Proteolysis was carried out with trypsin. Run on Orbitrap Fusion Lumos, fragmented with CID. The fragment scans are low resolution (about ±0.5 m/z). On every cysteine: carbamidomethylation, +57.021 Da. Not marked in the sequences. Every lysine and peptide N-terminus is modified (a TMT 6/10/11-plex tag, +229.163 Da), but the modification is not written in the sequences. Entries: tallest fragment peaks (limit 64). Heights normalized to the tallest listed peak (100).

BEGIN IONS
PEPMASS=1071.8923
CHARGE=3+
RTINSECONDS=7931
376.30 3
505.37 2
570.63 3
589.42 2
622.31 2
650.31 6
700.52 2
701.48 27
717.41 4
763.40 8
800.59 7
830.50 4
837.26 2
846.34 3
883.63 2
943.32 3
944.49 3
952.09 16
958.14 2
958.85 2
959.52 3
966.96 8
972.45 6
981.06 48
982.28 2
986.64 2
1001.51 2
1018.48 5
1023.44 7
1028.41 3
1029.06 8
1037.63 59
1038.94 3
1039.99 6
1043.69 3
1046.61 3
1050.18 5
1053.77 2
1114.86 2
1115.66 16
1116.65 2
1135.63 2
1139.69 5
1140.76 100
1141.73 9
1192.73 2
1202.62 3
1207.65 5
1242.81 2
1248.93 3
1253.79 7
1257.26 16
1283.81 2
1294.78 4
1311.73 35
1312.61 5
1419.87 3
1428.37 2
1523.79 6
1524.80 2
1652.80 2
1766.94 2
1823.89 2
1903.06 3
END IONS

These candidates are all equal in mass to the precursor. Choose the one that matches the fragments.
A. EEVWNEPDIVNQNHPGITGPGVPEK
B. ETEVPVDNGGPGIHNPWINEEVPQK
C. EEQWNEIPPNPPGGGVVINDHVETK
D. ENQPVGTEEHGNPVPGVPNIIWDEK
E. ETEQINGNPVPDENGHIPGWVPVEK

Selected: E, ETEQINGNPVPDENGHIPGWVPVEK. Looking at matched b and y ions, we get 7 for A, 8 for B, 5 for C, 7 for D and 34 for E.

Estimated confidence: 99%
Interpreted peaks:
376.30: y_1
505.37: y_2
589.42: b_3
701.48: y_4
717.41: b_4
800.59: y_5
830.50: b_5
952.09: y_15++
981.06: b_16++
986.64: y_6
1001.51: b_7
1037.63: b_17++
1043.69: y_7
1050.18: y_17++
1115.66: b_8
1116.65: b_8 13C
1135.63: y_19++
1140.76: y_8
1141.73: y_8 13C
1192.73: y_20++
1207.65: b_20++
1253.79: y_9
1257.26: b_21++
1294.78: b_10-NH3
1311.73: b_10
1312.61: b_10 13C
1523.79: b_12
1524.80: b_12 13C
1652.80: b_13
1766.94: b_14
1823.89: b_15
1903.06: y_15